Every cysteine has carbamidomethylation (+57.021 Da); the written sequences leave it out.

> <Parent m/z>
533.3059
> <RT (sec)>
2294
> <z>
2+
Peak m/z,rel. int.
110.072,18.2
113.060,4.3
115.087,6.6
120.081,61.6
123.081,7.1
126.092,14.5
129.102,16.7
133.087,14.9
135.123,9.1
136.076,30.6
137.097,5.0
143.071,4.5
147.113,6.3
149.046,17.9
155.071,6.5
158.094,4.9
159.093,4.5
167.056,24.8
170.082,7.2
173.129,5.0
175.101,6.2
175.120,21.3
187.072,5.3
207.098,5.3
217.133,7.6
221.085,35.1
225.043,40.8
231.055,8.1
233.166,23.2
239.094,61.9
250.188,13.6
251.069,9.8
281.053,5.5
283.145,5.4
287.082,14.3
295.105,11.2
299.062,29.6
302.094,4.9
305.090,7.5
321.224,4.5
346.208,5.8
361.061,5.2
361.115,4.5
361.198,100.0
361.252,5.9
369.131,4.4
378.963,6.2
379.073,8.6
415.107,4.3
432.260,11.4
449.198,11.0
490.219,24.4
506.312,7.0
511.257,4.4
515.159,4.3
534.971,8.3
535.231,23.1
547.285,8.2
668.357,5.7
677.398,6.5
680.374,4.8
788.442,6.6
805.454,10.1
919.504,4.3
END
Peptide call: FLQENLAPK[+6.0201] (tentative, 45%); something unlisted (tentative, 55%)
Observed mass: 1064.597 Da
Peak assignments: 250.188 = y2, 321.224 = y3, 677.398 = y6, 805.454 = y7, 135.123 = y1-H2O, 233.166 = a2, 120.081 = F immonium

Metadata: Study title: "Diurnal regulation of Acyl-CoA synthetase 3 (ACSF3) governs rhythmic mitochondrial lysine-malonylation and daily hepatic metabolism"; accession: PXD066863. Organism(s): Mus musculus. Recorded for this sample: material: liver; genotype: Acsf3 knockdown (sh-Acsf3); time: 21 hour; extract: anti-malonyl-lysine antibody enrichment; spike-in: heavy SILAC liver reference mix. The proteins underwent trypsin digestion. Setup: Orbitrap Exploris 480, HCD.